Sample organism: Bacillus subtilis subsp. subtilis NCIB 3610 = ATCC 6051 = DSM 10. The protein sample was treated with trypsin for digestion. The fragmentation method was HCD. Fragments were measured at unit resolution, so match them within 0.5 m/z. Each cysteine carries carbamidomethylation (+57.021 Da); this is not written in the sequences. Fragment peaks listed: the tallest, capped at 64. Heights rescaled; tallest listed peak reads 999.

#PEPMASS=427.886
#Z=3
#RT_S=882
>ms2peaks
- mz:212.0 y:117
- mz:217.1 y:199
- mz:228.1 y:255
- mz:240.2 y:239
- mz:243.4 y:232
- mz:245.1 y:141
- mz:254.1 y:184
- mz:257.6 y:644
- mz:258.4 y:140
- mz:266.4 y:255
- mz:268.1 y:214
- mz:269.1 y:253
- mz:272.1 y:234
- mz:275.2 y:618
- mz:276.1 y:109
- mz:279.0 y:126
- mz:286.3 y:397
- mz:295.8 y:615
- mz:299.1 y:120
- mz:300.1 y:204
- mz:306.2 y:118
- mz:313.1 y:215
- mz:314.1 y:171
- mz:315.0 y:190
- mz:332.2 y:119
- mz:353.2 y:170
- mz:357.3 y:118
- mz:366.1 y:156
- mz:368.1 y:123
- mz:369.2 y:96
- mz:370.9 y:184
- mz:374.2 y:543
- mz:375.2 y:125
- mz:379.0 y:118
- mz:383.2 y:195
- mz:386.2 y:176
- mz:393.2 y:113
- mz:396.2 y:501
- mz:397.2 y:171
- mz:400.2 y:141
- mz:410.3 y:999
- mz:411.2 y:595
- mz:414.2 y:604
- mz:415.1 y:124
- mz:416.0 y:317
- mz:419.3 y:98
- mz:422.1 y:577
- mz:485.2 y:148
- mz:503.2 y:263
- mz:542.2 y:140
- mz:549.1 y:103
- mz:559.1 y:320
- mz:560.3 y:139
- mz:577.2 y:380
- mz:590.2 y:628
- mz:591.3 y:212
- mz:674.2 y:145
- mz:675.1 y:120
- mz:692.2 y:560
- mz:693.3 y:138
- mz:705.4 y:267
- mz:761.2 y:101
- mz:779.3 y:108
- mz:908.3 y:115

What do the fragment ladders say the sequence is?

For precursor m/z 427.886 and charge 3+: neutral mass 1280.636 Da.

For the y series, read from the C-terminus and start from water plus a proton (19.018):
y2 275.2: +256.2 = tentatively K/Q + K/Q
y3 374.2: +99.0 = V
y4 503.2: +129.0 = E
y5 590.2: +87.0 = S
y6 705.4: +115.2 = D
Remaining mass between the last y ion and MH+: 576.2 = a gap (residues unknown)

Start at 1.007 (a proton) and follow the b series from the N-terminus:
b2 286.3: +285.3 = a gap that may be E + R, or V + W (this step gives no order)
b3 414.2: +127.9 = K/Q
b4 577.2: +163.0 = Y
b5 692.2: +115.0 = D
b6 779.3: +87.1 = S
b7 908.3: +129.0 = E
Remainder from the last b ion to MH+ minus water: 355.3 = a gap (residues unknown)

Result: {285.3}(K/Q)YDSEV{256.2}, incomplete where a mass is shown.

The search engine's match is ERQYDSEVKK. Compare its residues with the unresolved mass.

ER accounts for the 285.3 gap (calc. 285.144).
KK accounts for the 256.2 gap (calc. 256.190).
Whole peptide: calculated 1280.636 Da, measured 1280.636.

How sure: near certain
Assigned peaks:
y2: 275.2
y3: 374.2
y4: 503.2
y5: 590.2
y5++: 295.8
y6: 705.4
y6++: 353.2
b2: 286.3
b3: 414.2
b4: 577.2
b5: 692.2
b6: 779.3
b7: 908.3
y3-NH3: 357.3
y4-H2O: 485.2
b2-H2O: 268.1
b2-NH3: 269.1
a3: 386.2
precursor-H2O+++: 422.1
y3 13C: 375.2
b3 13C: 415.1
y5 13C: 591.3
b5 13C: 693.3